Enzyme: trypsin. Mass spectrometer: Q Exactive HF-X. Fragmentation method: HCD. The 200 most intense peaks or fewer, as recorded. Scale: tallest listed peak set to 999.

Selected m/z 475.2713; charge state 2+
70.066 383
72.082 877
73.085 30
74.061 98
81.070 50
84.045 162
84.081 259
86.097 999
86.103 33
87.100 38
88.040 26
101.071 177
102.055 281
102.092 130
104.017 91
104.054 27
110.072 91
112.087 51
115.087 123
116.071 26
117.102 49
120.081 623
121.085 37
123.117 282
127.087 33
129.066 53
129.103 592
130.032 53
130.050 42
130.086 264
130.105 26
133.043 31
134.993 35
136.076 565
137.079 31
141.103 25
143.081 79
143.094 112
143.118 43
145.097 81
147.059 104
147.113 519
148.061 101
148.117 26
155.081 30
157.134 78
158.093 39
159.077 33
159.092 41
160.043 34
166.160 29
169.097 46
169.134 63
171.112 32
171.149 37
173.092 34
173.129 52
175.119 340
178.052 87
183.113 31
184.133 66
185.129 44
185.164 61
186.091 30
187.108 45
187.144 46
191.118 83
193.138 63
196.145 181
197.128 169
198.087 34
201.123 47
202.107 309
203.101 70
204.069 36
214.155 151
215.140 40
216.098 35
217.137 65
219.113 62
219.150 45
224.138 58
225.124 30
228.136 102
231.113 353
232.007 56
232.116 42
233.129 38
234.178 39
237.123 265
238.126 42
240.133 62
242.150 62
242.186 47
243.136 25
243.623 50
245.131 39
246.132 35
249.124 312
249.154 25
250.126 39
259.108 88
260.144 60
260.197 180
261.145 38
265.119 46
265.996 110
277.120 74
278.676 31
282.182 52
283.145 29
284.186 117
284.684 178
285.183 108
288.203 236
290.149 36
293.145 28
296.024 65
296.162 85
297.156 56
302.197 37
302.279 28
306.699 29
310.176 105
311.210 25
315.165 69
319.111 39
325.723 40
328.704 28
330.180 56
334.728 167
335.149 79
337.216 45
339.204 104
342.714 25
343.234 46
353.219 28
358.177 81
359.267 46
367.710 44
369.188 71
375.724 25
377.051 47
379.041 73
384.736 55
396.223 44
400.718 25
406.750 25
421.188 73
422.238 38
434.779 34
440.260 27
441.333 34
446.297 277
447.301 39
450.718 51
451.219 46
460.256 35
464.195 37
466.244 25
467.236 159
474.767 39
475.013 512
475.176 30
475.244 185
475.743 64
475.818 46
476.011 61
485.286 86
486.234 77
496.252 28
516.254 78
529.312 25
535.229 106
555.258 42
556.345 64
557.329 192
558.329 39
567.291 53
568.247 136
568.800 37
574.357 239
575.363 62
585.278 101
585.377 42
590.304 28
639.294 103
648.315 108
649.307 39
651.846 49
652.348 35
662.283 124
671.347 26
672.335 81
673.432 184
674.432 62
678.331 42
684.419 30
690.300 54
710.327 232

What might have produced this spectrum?
EFVQSVIK
Chance of being right: 99%

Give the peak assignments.
Imm-L/I (86.10), Imm-V (72.08), Imm-F (120.08), y1-H2O (129.10), y1 (147.11), a2 (249.12), a1 (102.06), y4 (446.30), y1-NH3 (130.09), Imm-K-NH3 (84.08), y5 (574.36), y5-NH3 (557.33), y6 (673.43), y2 (260.20), Imm-Q (101.07), Imm-E-H2O (84.05), b2-H2O (259.11), b6-H2O (672.34), b3-H2O (358.18), b4-H2O (486.23), b2 (277.12), VQS internal (315.17), y5-H2O (556.35), y6 isotope (674.43), y5 isotope (575.36), VQS-H2O internal (297.16), y2-H2O (242.19), y3 (359.27), y6++ (337.22), y4-NH3++ (215.14), a2 isotope (250.13), y4 isotope (447.30), y5-NH3 isotope (558.33), Imm-L/I isotope (87.10), Imm-F isotope (121.09), y5-H2O++ (278.68), Imm-V isotope (73.09), y6-NH3++ (328.70), y1 isotope (148.12)

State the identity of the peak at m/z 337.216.
The peak at m/z 337.216 is assigned to y6++, which represents the last 6 residues (VQSVIK), charge 2+.

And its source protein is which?
Serine/threonine-protein kinase CTR1 (Esi_0280_0012, D7FUV9), residues 299 to 306.

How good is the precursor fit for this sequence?
The calculated m/z comes out at 475.2713, for an error of 0.0 ppm.

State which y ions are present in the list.
y1, y2, y3, y4, y5 and y6.